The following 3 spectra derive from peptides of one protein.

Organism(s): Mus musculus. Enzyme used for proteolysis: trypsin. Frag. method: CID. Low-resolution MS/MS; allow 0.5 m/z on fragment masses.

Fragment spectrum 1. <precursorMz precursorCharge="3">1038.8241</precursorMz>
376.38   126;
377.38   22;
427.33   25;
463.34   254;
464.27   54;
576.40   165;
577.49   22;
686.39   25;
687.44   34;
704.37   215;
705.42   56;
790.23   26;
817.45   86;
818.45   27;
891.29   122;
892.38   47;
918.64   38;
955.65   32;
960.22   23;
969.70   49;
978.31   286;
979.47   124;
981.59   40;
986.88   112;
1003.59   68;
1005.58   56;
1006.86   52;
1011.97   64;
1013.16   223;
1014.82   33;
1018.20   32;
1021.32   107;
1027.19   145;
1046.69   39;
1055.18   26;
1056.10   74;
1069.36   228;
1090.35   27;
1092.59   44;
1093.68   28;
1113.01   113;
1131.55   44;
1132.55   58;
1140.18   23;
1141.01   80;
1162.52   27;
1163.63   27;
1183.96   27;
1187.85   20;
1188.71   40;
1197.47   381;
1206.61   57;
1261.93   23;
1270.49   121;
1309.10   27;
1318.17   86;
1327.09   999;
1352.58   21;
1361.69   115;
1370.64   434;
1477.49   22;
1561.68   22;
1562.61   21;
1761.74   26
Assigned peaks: y(1) +K[TMT6plex] (376.38), y(2) +S (463.34), y(3) +L (576.40), y(4) +Q (704.37), y(5) +L (817.45), y(6) +T (918.64), y(7) +S (1005.58), y(8) +S (1092.59), y(18)++ (1069.36), y(19)++ +S (1113.01), b(6) (790.23), b(7) +T (891.29), b(8) +S (978.31), b(10) +PS (1162.52), b(13) +SNN (1477.49), b(23)++ (1270.49), y(4)-H2O (686.39), y(4)-NH3 (687.44), y(9)-NH3 (1188.71), b(8)-H2O (960.22), b(22)-H2O++ or b(22)-NH3++ (1197.47), y(1) M+1 (377.38), y(2) M+1 (464.27), y(3) M+1 (577.49), y(4) M+1 (705.42), y(5) M+1 (818.45), b(7) M+1 (892.38), b(8) M+1 (979.47), y(8) M+1 (1093.68)
Ranked matches:
- [Acetyl]-MEDSRETSPSSNNSSEELSSTLQLSK[TMT6plex]	99%

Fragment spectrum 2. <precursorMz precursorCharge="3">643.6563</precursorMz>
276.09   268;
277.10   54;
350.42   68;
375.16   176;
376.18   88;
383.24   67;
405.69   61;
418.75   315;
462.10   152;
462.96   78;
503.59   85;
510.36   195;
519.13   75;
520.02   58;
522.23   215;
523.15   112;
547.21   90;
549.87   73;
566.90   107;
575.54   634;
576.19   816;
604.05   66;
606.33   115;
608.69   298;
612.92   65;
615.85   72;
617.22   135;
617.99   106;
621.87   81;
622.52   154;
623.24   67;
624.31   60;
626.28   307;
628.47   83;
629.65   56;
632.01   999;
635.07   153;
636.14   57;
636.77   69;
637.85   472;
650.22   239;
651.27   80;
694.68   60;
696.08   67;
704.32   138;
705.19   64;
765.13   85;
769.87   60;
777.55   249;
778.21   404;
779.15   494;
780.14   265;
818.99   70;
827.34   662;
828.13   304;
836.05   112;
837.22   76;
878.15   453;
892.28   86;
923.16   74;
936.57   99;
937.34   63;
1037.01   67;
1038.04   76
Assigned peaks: y(2) +TR (276.09), y(3) +V (375.16), y(4) +F (522.23), y(5) +Q (650.22), y(6) +E (779.15), y(7) +L (892.28), y(8)++ +N (503.59), y(9)++ +S (547.21), b(5)++ (418.75), b(6)++ +S (462.10), b(7)++ +N (519.13), b(8)++ +L (576.19), b(10)++ +EQ (704.32), b(11)++ +F (778.21), b(12)++ +V (827.34), b(13)++ +T (878.15), b(7)-H2O++ (510.36), b(8)-H2O++ (566.90), prec-H2O+++ (637.85), y(5) M+1 (651.27), y(6) M+1 (780.14)
Ranked matches:
- [TMT6plex]-DYQEASNLEQFVTR	99%

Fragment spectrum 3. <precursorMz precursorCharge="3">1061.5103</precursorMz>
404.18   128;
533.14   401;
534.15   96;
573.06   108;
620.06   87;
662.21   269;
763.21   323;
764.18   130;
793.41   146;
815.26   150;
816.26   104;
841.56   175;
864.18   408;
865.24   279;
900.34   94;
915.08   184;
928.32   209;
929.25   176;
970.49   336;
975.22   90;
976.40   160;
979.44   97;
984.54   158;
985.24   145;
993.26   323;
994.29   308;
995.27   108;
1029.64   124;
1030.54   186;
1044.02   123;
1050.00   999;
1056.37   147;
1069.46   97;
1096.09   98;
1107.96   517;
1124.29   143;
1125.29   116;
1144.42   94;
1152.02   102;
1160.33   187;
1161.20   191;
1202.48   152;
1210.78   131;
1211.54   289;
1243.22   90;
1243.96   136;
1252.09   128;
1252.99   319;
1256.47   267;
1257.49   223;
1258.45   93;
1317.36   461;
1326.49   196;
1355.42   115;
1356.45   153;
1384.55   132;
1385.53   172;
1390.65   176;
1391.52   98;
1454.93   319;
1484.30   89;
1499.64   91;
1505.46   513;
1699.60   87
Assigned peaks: y(3) +QTR (404.18), y(4) +E (533.14), y(5) +E (662.21), y(6) +T (763.21), y(7) +T (864.18), y(8) +E (993.26), y(9) +M (1124.29), y(11) +C[Carbamidomethyl]A (1355.42), y(12) +E (1484.30), b(3) +[TMT6plex]-ETL (573.06), b(5) +NQ (815.26), b(6) +L (928.32), b(7) +Q (1056.37), b(9) +SL (1256.47), b(10) +Q (1384.55), b(12)++ +NS (793.41), b(20)-H2O++ (1252.09), a(6) or y(15)++ (900.34), y(4) M+1 (534.15), y(6) M+1 (764.18), y(7) M+1 (865.24), y(9) M+1 (1125.29), b(9) M+1 (1257.49)
Ranked matches:
- [TMT6plex]-ETLNQLQSLQNSLEC[Carbamidomethyl]AMETTEEQTR	99%

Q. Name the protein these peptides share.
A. N-terminal EF-hand calcium-binding protein 1 (Necab1, Q8BG18).

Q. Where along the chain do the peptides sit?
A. MEDSRETSPSSNNSSEELSSTLQLSK (1-26), DYQEASNLEQFVTR (120-133), ETLNQLQSLQNSLECAMETTEEQTR (138-162).

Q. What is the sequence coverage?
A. The peptides include 65 of the 352 residues of the protein (18%).